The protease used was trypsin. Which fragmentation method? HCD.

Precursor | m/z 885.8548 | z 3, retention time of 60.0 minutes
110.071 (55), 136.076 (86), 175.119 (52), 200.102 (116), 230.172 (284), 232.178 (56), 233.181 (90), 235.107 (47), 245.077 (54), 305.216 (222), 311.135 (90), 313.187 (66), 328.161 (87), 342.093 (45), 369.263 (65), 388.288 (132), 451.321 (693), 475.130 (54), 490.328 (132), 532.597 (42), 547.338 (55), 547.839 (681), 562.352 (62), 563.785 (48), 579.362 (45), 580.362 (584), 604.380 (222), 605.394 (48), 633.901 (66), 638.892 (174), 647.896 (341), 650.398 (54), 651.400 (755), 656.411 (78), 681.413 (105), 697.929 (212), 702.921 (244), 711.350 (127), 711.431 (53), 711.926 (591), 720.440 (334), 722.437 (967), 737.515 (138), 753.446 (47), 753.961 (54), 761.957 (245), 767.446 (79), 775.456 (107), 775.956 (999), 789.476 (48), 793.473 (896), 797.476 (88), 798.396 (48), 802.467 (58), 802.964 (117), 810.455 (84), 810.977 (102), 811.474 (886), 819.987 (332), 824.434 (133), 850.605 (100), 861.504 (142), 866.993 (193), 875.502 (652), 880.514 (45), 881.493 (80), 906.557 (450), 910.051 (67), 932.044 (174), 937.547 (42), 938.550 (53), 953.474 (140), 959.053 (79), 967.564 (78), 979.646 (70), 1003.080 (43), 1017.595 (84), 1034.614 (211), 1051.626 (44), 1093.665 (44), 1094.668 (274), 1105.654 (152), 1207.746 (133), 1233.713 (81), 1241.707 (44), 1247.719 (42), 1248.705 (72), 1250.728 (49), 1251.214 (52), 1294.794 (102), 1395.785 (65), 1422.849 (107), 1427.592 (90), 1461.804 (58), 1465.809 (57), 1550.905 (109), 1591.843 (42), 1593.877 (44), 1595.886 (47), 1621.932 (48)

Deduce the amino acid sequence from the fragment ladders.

The precursor appears at m/z 885.8548 with charge 3+; its neutral mass is 2654.543 Da.

y ions, from the C-terminus, starting at water plus a proton (19.018):
y1 451.321: +432.303 = K(+304.21)
y2 580.362: +129.041 = E
y3 651.400: +71.038 = A
y4 722.437: +71.037 = A
y5 793.473: +71.036 = A
y6 906.557: +113.084 = L/I
y7 1034.614: +128.057 = Q
y8 1105.654: +71.040 = A
y9 1233.713: +128.059 = Q
From the last y ion to the intact peptide (MH+): 1421.84 = a stretch of undetermined residues

Reading the b ions from the N-terminus, with a proton (1.007) as the start:
b1 737.515: +736.508 = K(+304.21) with the terminal +304.21
b2 850.605: +113.090 = L/I
b3 979.646: +129.041 = E
b4 1094.668: +115.022 = D
b5 1207.746: +113.078 = L/I
b6 1294.794: +87.048 = S
b7 1422.849: +128.055 = Q
b8 1550.905: +128.056 = Q
b9 1621.932: +71.027 = A

For the matched peptide, [+304.2071]-K[+304.2071]IEDLSQQAQLAAAEK[+304.2071], the calculated mass is 2654.542 Da. These steps cannot tell L from I.

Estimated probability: 99%
Ion assignments:
ion	m/z
b(8)++	775.96
y(4)+	722.44
y(5)+	793.47
b(9)++	811.47
y(3)+	651.40
y(1)+	451.32
b(4)++	547.84
b(10)++	875.50
b(7)++	711.93
y(2)+	580.36
y(6)+	906.56
b(6)++	647.90
b(4)+	1094.67
b(7)-H2O++	702.92
b(5)++	604.38
whole tag	305.22
y(7)+	1034.61
b(10)-NH3++	866.99
b(6)-H2O++	638.89
b(11)++	932.04
y(8)+	1105.65
b(1)+	737.52
b(5)+	1207.75
b(3)++	490.33
b(9)-NH3++	802.96
QA internal	200.10
b(8)+	1550.91
y(5)-H2O+	775.46
b(7)+	1422.85
b(6)+	1294.79
b(2)+	850.61
QQA internal	328.16
y(7)-NH3+	1017.60
y(9)+	1233.71
b(8)-NH3++	767.45
b(12)-NH3++	959.05
b(12)++	967.56
b(3)+	979.65
AQL internal	313.19
b(1)++	369.26
y(2)-H2O+	562.35
b(9)-H2O++	802.47
ED internal	245.08
b(9)+	1621.93
b(13)++	1003.08